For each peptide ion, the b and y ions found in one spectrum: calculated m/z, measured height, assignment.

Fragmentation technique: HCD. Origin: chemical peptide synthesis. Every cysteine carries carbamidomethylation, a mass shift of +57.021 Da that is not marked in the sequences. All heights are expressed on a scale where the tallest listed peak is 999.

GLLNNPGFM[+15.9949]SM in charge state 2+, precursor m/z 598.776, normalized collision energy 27
ion at 150.058, 193 <y1+>
ion at 171.113, 134 <b2+>
ion at 237.090, 463 <y2+>
ion at 284.197, 129 <b3+>
ion at 384.126, 164 <y3+>
ion at 512.283, 186 <b5+>
ion at 685.268, 999 <y6+>
ion at 799.311, 188 <y7+>

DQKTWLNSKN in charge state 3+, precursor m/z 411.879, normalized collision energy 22
ion at 133.061, 191 <y1+>
ion at 231.619, 60 <y4++>
ion at 244.093, 154 <b2+>
ion at 261.156, 81 <y2+>
ion at 288.161, 84 <y5++>
ion at 330.161, 113 <b5++>
ion at 348.188, 249 <y3+>
ion at 372.188, 42 <b3+>
ion at 381.201, 18 <y6++>
ion at 386.703, 57 <b6++>
ion at 431.725, 17 <y7++>
ion at 443.725, 12 <b7++>
ion at 462.231, 999 <y4+>
ion at 473.235, 52 <b4+>
ion at 495.772, 588 <y8++>
ion at 551.288, 114 <b9++>
ion at 559.801, 41 <y9++>
ion at 575.315, 174 <y5+>
ion at 659.315, 279 <b5+>
ion at 761.394, 18 <y6+>
ion at 772.399, 40 <b6+>
ion at 862.442, 16 <y7+>

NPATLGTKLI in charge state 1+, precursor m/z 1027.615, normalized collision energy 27
ion at 212.103, 97 <b2+>
ion at 384.188, 193 <b4+>
ion at 474.329, 60 <y4+>
ion at 497.272, 140 <b5+>
ion at 531.350, 171 <y5+>
ion at 554.293, 174 <b6+>
ion at 644.434, 160 <y6+>
ion at 655.341, 293 <b7+>
ion at 745.482, 202 <y7+>
ion at 783.436, 463 <b8+>
ion at 816.519, 141 <y8+>
ion at 896.520, 999 <b9+>
ion at 913.572, 207 <y9+>

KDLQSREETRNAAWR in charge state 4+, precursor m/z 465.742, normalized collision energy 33
ion at 175.119, 89 <y1+>
ion at 244.129, 8 <b2+>
ion at 252.140, 4 <y4++>
ion at 357.213, 4 <b3+>
ion at 361.198, 16 <y2+>
ion at 429.227, 10 <b7++>
ion at 430.222, 11 <y10+++>
ion at 432.235, 19 <y3+>
ion at 437.736, 172 <y7++>
ion at 459.232, 21 <y11+++>
ion at 493.749, 9 <b8++>
ion at 500.590, 4 <b13+++>
ion at 501.919, 43 <y12+++>
ion at 502.257, 53 <y8++>
ion at 503.272, 18 <y4+>
ion at 539.613, 280 <y13+++>
ion at 544.273, 8 <b9++>
ion at 562.617, 4 <b14+++>
ion at 566.778, 26 <y9++>
ion at 577.956, 999 <y14+++>
ion at 617.315, 27 <y5+>

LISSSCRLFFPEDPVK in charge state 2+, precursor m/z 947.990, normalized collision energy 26
ion at 147.113, 129 <y1+>
ion at 227.175, 22 <b2+>
ion at 246.181, 19 <y2+>
ion at 343.234, 999 <y3+>
ion at 458.261, 168 <y4+>
ion at 684.356, 395 <y6+>
ion at 776.877, 54 <b13++>
ion at 791.390, 12 <y13++>
ion at 804.403, 85 <b7+>
ion at 825.403, 110 <b14++>
ion at 831.425, 116 <y7+>
ion at 834.906, 165 <y14++>
ion at 874.937, 50 <b15++>
ion at 917.487, 59 <b8+>
ion at 1064.556, 133 <b9+>
ion at 1211.624, 430 <b10+>
ion at 1437.719, 120 <b12+>
ion at 1552.746, 504 <b13+>
ion at 1748.868, 18 <b15+>